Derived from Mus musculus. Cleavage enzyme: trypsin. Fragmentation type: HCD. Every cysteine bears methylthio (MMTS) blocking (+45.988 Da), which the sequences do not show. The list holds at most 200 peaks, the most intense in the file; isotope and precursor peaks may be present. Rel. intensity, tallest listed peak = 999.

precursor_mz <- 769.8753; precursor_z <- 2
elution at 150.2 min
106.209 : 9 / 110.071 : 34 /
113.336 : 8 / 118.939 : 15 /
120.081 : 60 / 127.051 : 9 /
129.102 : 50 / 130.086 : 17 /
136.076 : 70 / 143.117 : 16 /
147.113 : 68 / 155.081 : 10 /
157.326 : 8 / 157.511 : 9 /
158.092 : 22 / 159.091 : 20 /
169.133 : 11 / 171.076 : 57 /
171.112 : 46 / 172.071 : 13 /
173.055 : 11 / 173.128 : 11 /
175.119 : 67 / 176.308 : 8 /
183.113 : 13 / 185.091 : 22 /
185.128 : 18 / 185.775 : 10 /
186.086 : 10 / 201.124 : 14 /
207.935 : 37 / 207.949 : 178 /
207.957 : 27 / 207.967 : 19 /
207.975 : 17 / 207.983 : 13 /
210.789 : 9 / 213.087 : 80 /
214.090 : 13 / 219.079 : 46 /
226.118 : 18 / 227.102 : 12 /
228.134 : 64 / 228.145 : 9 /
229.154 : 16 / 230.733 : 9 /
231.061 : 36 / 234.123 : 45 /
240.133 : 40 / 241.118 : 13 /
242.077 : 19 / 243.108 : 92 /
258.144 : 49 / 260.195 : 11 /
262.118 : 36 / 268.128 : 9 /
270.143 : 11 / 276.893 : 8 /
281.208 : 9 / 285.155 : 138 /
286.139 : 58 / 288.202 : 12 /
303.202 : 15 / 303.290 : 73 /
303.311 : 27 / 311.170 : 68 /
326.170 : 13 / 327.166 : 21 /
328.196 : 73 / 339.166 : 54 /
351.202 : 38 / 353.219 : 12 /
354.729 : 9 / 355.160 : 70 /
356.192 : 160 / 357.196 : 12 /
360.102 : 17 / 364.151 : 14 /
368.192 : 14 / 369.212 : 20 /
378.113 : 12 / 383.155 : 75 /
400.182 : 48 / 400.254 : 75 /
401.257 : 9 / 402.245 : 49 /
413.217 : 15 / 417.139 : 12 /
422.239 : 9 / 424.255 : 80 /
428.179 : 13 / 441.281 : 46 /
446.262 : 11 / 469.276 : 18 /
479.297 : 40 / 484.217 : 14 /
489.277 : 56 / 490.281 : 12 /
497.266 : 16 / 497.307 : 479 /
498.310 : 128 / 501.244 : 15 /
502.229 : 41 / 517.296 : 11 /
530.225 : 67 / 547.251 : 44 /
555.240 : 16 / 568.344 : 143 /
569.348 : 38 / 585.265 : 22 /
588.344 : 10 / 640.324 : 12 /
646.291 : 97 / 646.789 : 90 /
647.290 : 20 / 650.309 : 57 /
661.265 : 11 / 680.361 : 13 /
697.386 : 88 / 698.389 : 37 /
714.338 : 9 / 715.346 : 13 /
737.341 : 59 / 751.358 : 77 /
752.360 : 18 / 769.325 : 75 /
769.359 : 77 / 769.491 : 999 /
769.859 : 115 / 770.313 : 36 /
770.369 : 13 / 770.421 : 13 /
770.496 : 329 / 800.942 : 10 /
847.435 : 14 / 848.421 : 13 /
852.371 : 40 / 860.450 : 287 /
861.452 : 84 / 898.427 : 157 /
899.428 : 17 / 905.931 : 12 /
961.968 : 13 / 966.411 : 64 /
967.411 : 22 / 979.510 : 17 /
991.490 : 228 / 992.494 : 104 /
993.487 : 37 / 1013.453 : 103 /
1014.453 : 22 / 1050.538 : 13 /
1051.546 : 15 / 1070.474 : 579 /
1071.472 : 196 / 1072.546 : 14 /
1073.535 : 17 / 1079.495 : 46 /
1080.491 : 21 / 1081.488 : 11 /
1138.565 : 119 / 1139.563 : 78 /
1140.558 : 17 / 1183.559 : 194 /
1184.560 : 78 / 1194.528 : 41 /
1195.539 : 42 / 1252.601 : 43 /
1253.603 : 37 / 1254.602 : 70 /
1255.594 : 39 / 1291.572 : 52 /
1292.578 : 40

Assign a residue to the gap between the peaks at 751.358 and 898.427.
Gap 147.069: phenylalanine (F), residue mass 147.068.

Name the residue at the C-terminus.
Arginine, R.

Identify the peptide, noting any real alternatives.
LGNALGDFTCVNIR - confident, 99%

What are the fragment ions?
175.119 y1 | 288.202 y2 | 402.245 y3 | 650.309 y5 | 751.358 y6 | 898.427 y7 | 1013.453 y8 | 1070.474 y9 | 1183.559 y10 | 1254.602 y11 | 171.112 b2 | 285.155 b3 | 356.192 b4 | 469.276 b5 | 158.092 y1-NH3 | 268.128 b3-NH3 | 339.166 b4-NH3 | 143.117 a2 | 328.196 a4 | 441.281 a5 | 243.108 internal-GNA | 286.139 internal-LGD | 364.151 internal-DFT | 120.081 Imm-F | 357.196 b4 M+1 | 752.360 y6 M+1 | 899.428 y7 M+1 | 1014.453 y8 M+1 | 1071.472 y9 M+1 | 1184.560 y10 M+1
Likely interfering peptide: DDEEADAIYAALDK (2+, m/z 769.85): 147.113 y1 | 231.061 b2 | 360.102 b3 | 446.262 y4 | 517.296 y5 | 680.361 y6 | 979.510 y9 | 1050.538 y10